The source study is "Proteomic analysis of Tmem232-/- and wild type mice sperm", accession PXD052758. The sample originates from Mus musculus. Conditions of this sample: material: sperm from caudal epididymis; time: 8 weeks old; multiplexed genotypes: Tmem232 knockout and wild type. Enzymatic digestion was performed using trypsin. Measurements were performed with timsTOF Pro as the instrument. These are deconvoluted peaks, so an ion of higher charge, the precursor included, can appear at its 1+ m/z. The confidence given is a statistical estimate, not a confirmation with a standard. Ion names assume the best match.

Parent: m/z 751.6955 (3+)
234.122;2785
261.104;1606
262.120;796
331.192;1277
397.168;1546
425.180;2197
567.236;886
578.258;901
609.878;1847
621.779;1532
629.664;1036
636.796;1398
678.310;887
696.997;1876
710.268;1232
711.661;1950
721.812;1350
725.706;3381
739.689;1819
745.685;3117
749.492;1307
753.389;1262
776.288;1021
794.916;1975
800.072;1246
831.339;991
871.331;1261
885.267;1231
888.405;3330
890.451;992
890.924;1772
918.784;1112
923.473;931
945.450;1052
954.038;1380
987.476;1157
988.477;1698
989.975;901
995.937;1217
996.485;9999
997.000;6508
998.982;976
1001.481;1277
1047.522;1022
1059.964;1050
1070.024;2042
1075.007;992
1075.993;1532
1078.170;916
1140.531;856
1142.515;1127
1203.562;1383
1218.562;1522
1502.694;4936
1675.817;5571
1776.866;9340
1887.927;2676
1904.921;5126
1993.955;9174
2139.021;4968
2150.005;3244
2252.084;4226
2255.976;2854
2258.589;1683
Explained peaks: 996.485 (y17++), 1776.866 (y15+), 1675.817 (y14+), 1904.921 (y16+), 2139.021 (y18+), 745.685 (p-H2O+++), 234.122 (a2+), 1887.927 (y16-NH3+), 1070.024 (y18++), 1218.562 (y10+), 987.476 (y17-H2O++), 578.258 (b5+), 262.120 (b2+)
Sequence: NFSQTSELKPQQEESIMEK (90%)
Monoisotopic mass: 2252.0631 Da | Mass error: +0.7 ppm | Share of listed intensity explained: 35% | Bonds covered: 6 of 18 | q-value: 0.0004 | Protein: Nesprin-2 (Syne2, Q6ZWQ0) | Location: 1084-1102 | Species: Mus musculus | Neutral mass: 2252.065 Da | Residues the ladder does not order: S6-K9, P10-K19